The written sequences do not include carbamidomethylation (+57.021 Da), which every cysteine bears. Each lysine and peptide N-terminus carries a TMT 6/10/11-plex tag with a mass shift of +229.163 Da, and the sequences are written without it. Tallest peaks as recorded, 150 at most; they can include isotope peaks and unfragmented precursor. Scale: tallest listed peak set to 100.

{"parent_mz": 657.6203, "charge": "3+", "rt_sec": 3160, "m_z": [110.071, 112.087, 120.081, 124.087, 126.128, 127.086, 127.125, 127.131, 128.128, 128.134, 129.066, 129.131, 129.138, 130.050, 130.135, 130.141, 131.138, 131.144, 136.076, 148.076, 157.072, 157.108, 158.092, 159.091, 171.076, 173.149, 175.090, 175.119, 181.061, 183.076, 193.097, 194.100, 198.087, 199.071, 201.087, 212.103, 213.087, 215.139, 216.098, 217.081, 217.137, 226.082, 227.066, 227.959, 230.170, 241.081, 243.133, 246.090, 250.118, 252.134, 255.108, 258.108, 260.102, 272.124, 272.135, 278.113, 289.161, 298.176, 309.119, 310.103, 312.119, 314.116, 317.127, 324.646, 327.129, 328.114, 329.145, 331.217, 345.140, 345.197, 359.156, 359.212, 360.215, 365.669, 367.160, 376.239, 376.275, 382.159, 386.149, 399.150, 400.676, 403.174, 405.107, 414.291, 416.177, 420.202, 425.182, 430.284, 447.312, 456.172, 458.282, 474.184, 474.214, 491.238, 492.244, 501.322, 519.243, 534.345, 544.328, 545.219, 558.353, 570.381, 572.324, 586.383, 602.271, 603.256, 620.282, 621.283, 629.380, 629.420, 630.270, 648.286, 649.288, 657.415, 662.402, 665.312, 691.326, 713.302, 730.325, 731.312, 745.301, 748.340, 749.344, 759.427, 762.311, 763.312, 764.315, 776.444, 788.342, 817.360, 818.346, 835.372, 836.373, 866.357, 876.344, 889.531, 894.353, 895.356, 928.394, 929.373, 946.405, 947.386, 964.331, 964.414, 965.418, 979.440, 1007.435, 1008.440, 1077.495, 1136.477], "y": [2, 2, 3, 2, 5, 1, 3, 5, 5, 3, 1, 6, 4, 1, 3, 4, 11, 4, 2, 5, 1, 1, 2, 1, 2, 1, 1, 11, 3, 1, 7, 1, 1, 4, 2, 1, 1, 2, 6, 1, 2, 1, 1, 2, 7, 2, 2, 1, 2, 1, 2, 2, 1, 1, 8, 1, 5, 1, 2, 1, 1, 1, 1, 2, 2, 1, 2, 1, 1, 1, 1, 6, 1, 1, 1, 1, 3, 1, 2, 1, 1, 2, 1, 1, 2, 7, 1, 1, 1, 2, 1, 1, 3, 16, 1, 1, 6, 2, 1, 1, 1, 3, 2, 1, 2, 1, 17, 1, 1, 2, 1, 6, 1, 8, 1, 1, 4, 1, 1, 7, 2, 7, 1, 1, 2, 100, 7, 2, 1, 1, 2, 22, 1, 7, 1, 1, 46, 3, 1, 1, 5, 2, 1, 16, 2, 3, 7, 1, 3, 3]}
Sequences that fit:
- ECEDMIESQEAMNR [0.99]
PTMs: only the fixed ones
Molecular formula: C74[13C]4H128N21[15N]O31S3
Calculated mass: 1969.8383 Da
Cleavages seen: 13 of 13
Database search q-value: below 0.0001
Precursor neutral mass: 1969.839 Da
Order not fixed by the main ion series: none
Explained peaks: 175.119 y1+, 289.161 y2+, 420.202 y3+, 491.238 y4+, 620.282 y5+, 748.340 y6+, 835.372 y7+, 964.414 y8+, 1077.495 y9+, 359.212 b1+, 519.243 b2+, 648.286 b3+, 763.312 b4+, 894.353 b5+, 1007.435 b6+, 1136.477 b7+, 157.108 y1-H2O+, 158.092 y1-NH3+, 272.135 y2-NH3+, 403.174 y3-NH3+, 474.214 y4-NH3+, 602.271 y5-H2O+, 603.256 y5-NH3+, 730.325 y6-H2O+, 731.312 y6-NH3+, 365.669 y6-H2O++, 817.360 y7-H2O+, 818.346 y7-NH3+, 946.405 y8-H2O+, 947.386 y8-NH3+, 630.270 b3-H2O+, 745.301 b4-H2O+, 876.344 b5-H2O+, 331.217 a1+, 866.357 a5+, 979.440 a6+, 183.076 int EA-H2O, 198.087 int SQ-H2O, 199.071 int ES-H2O, 201.087 int EA, 215.139 int IE-CO, 216.098 int SQ, 217.081 int ES, 243.133 int IE, 246.090 int MN, 258.108 int QE, 317.127 int AMN, 327.129 int ESQ-H2O, 329.145 int QEA, 345.140 int ESQ, 405.107 int CED, 416.177 int SQEA, 474.184 int ESQE, 112.087 Imm-R-NH3, 230.170 intact tag, 126.128 reporter, 127.125 reporter, 127.131 reporter, 128.128 reporter, 128.134 reporter, 129.131 reporter, 129.138 reporter, 130.135 reporter, 130.141 reporter, 131.138 reporter, 131.144 reporter, 360.215 b1+ isotope, 492.244 y4+ isotope, 621.283 y5+ isotope, 649.288 b3+ isotope, 749.344 y6+ isotope, 764.315 b4+ isotope, 836.373 y7+ isotope, 895.356 b5+ isotope, 965.418 y8+ isotope, 1008.440 b6+ isotope

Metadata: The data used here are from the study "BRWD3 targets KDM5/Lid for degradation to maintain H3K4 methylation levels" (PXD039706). Taxonomy: Drosophila melanogaster. Sample details: material: embryos; time: 18-24 h after egg laying; extract: anti-HA immunoprecipitation; mixed conditions: BRWD3-HA IP and Oregon-R control IP, 3 replicates each. Protease for the digest: trypsin. Note that the data were acquired on Orbitrap Fusion with HCD fragmentation.